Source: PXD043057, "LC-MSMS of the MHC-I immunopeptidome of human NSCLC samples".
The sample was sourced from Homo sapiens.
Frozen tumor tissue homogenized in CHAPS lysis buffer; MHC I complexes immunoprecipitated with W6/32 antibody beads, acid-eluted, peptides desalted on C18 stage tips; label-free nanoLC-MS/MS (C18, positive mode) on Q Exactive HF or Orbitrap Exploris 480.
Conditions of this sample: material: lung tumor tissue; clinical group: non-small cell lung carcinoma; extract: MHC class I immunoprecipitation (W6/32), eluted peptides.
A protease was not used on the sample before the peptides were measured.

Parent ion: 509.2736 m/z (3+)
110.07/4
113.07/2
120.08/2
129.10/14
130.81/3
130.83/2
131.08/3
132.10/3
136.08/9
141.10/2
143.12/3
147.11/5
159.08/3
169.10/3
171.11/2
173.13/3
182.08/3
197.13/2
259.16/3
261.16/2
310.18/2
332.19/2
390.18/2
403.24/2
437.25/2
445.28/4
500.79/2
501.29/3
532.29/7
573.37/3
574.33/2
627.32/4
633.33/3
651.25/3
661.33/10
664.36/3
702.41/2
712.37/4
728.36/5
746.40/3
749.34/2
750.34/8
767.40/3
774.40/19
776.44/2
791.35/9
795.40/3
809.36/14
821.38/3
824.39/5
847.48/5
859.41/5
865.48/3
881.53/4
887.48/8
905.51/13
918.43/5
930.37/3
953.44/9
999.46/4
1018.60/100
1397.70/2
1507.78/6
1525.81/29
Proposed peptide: RVFEEYEKIANK, 99%
PTMs: none; Molecular formula: C69H108N18O21; Intensity explained: 21%; Bond coverage: 9 of 11; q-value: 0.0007; Precursor neutral mass: 1524.799 Da
Identified fragments: 120.08 (b2-NH3^2), 129.10 (y1-H2O), 131.08 (y2^2), 136.08 (Y immonium), 147.11 (y1), 261.16 (y2), 332.19 (y3), 403.24 (b3), 445.28 (y4), 532.29 (b4), 573.37 (y5), 633.33 (b10^2), 661.33 (b5), 702.41 (y6), 824.39 (b6), 865.48 (y7), 953.44 (b7)